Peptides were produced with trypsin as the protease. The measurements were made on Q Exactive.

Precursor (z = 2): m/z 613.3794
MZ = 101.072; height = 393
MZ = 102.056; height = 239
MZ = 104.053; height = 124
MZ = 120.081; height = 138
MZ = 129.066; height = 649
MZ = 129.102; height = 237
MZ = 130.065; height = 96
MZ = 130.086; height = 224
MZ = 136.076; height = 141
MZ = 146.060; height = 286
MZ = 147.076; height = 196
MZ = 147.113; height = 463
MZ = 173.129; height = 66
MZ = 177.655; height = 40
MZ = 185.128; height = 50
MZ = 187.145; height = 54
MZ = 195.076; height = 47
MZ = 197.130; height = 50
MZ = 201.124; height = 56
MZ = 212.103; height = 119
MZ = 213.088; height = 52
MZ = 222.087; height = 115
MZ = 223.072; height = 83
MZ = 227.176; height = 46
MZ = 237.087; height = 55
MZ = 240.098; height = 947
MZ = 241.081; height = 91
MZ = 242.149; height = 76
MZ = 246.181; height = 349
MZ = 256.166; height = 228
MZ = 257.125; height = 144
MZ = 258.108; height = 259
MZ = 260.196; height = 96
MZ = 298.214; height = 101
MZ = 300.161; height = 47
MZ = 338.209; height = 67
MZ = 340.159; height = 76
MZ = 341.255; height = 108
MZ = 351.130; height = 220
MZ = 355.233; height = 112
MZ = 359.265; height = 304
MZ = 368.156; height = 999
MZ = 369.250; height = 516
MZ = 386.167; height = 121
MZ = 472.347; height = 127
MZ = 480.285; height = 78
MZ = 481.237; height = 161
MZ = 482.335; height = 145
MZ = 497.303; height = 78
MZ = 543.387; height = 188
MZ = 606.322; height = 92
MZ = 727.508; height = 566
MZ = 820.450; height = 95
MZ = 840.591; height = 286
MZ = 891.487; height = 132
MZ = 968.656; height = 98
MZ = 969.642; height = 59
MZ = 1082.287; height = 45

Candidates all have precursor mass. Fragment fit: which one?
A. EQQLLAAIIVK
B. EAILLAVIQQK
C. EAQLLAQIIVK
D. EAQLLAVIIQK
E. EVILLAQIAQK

A, sequence EQQLLAAIIVK. b and y ions matched in the spectrum: 10 for A, 1 for B, 4 for C, 1 for D and 1 for E.

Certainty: high
Assignments: Q immonium = 101.07, a1+ = 102.06, y1-H2O+ = 129.10, y1-NH3+ = 130.09, y1+ = 147.11, internal-LA = 185.13, internal-LL = 227.18, b2-H2O+ = 240.10, b2-NH3+ = 241.08, internal-QL = 242.15, y2+ = 246.18, internal-LAA = 256.17, internal-QQ = 257.13, b2+ = 258.11, internal-LLA = 298.21, y3-H2O+ = 341.26, internal-QLL = 355.23, y3+ = 359.27, b3-H2O+ = 368.16, internal-LLAA = 369.25, b3+ = 386.17, y4+ = 472.35, b4-H2O+ = 481.24, y5+ = 543.39, y7+ = 727.51, y8+ = 840.59, y9+ = 968.66